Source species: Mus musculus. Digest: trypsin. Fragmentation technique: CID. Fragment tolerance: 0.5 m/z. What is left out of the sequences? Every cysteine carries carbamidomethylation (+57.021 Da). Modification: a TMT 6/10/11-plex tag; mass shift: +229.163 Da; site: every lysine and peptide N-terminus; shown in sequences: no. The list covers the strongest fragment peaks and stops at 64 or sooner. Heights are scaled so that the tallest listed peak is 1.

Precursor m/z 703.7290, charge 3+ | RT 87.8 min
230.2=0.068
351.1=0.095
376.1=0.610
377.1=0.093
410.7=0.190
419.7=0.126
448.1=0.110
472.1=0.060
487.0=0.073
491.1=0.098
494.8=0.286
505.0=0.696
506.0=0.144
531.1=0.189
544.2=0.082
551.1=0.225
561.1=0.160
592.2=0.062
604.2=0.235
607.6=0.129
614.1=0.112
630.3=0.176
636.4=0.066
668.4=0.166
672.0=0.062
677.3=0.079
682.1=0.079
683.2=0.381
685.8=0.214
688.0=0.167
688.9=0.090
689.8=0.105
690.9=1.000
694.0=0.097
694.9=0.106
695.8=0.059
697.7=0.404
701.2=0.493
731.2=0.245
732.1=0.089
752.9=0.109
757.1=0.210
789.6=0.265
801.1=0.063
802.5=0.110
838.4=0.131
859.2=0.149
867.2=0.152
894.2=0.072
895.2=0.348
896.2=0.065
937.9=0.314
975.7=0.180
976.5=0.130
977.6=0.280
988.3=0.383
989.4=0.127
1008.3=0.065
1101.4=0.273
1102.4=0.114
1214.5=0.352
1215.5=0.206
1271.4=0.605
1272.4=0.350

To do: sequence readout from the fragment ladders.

In neutral form, the 3+ precursor at m/z 703.7290 has a mass of 2108.165 Da.

Beginning at water plus a proton (19.018), read the y ions from the C-terminus:
y1 376.1: +357.1 = K(+229.16)
y2 505.0: +128.9 = E
y3 604.2: +99.2 = V
y4 701.2: +97.0 = P
y5 838.4: +137.2 = H
y6 895.2: +56.8 = G
y7 1008.3: +113.1 = L/I
From the last y ion up to MH+: 1100.9 = a gap, not read here

b ladder from the N-terminus, baseline proton = 1.007:
b2 531.1: +530.1 = maybe D + W, after taking off the terminal +229.16; order not shown
b4 731.2: +200.1 = maybe A + E, or L/I + S, or T + V; order not shown
b5 859.2: +128.0 = Q
b6 988.3: +129.1 = E
b7 1101.4: +113.1 = L/I
b8 1214.5: +113.1 = L/I
b9 1271.4: +56.9 = G

Combined: [530.1][200.1]QELLGHPVEK. These steps give only the mass of each gap. I and L are not distinguished.

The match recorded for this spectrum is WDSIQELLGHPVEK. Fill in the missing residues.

(tmt)-WD accounts for the 530.1 gap (calc. 530.269).
SI accounts for the 200.1 gap (calc. 200.116).
Total: 2108.167 Da calculated, 2108.165 Da from the precursor.

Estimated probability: 99%
What each peak is:
376.1	y1
505.0	y2
604.2	y3
701.2	y4
351.1	y4^2
838.4	y5
419.7	y5^2
895.2	y6
448.1	y6^2
1008.3	y7
561.1	y8^2
689.8	y10^2
531.1	b2
731.2	b4
859.2	b5
988.3	b6
1101.4	b7
551.1	b7^2
1214.5	b8
607.6	b8^2
1271.4	b9
636.4	b9^2
867.2	b13^2
487.0	y2-H2O
683.2	y4-H2O
697.7	precursor-H2O^3
377.1	y1 isotope
506.0	y2 isotope
732.1	b4 isotope
896.2	y6 isotope
989.4	b6 isotope
1102.4	b7 isotope
1215.5	b8 isotope
1272.4	b9 isotope